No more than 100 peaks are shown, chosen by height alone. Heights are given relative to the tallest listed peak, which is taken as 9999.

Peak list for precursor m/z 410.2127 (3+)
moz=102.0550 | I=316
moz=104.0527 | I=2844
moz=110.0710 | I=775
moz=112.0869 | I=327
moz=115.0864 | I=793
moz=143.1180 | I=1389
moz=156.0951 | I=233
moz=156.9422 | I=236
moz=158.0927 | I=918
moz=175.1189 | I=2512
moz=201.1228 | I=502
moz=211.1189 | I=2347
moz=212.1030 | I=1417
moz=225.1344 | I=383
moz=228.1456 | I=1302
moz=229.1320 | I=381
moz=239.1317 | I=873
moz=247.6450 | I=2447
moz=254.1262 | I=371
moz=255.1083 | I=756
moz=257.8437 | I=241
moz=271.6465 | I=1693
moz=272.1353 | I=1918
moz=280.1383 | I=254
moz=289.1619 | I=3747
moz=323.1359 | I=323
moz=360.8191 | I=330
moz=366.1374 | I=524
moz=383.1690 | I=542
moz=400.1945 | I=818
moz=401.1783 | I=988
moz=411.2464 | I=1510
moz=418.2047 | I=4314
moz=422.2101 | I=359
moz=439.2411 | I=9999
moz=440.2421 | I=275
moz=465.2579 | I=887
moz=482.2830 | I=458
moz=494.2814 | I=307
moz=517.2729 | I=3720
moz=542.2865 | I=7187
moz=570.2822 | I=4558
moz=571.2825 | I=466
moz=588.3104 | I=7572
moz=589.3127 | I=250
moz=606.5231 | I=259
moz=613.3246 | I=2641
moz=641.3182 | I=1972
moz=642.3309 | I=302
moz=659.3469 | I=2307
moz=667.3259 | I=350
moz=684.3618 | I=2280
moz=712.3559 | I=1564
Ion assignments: imm. E 102.0550; imm. M 104.0527; imm. R-NH3 112.0869; y1-NH3 158.0927; y1 175.1189; b2-NH3 211.1189; internal PN 212.1030; b2 228.1456; y2-NH3 272.1353; y2 289.1619; y3-H2O 400.1945; y3-NH3 401.1783; a4 411.2464; y3 418.2047; b4-NH3 422.2101; b4 439.2411; b4 isotope 440.2421; y4 517.2729; a5 542.2865; b5 570.2822; b5 isotope 571.2825; y5 588.3104; y5 isotope 589.3127; a6 613.3246; b6 641.3182; y6 659.3469; a7 684.3618; b7 712.3559
What it could be:
- ARPNMAAVENR (confidence 99%)
Explained intensity: 82%
Backbone bonds with an ion: 8 of 10
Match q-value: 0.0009
Source protein: NUDIX domain-containing protein (JK351_12485, A0A8T5C3S2)
Species: Haloferax volcanii
Termini: one end was not made by the enzyme

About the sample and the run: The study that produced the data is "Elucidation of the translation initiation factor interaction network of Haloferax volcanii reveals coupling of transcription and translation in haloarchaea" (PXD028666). Organism(s): Haloferax volcanii. Nickel-chelating Sepharose affinity eluates dialyzed, trypsin digested, C18 desalted; nanoLC on 50 cm C18 column, Orbitrap Velos Pro, data-dependent CID or HCD MS/MS; Proteome Discoverer SEQUEST search. Recorded for this sample: material: cytoplasmic extract, nickel affinity eluate; extract: His6-tag co-affinity isolation, tryptic digest. The peptides come from proteins digested with trypsin. Instrument: LTQ Orbitrap Velos, HCD.